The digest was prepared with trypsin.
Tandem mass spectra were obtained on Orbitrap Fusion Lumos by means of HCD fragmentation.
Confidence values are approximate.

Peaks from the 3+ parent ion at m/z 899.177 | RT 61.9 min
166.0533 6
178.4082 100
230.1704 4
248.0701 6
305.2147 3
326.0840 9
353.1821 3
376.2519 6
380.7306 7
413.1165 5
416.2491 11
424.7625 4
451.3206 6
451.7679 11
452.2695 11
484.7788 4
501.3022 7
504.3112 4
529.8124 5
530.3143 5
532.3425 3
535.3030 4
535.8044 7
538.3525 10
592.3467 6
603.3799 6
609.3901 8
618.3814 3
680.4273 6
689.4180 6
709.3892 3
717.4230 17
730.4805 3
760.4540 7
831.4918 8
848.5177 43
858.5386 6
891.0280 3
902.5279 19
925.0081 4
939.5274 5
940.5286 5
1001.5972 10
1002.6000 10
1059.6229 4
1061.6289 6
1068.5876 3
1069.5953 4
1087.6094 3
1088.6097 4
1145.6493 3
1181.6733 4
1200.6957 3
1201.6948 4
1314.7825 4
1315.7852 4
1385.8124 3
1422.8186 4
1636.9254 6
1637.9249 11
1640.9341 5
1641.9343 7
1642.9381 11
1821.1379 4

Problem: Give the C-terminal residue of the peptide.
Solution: Lysine, symbol K.

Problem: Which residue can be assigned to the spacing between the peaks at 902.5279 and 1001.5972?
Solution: Here the gap is 99.0693, a match for valine (V) with its residue mass of 99.0684.

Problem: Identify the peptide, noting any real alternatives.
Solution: {"(+304.21)-AELAAAAVGSSTTSINVPAAASK(+304.21)": "99%"}

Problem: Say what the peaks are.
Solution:
- cleaved tag, 305.2147
- b1, 376.2519
- y6-NH3^2+, 416.2491
- y6^2+, 424.7625
- y1, 451.3206
- y2, 538.3525
- y3, 609.3901
- b3, 618.3814
- y4, 680.4273
- b4, 689.4180
- b5, 760.4540
- b6, 831.4918
- y6, 848.5177
- b7, 902.5279
- b8, 1001.5972
- b8 isotope, 1002.6000
- y8, 1061.6289
- y21-NH3^2+, 1087.6094
- b10, 1145.6493

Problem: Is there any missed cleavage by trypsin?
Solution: None were missed.

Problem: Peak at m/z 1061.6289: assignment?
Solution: m/z 1061.6289 = y8; the last 8 residues (NVPAAASK), charge 1+.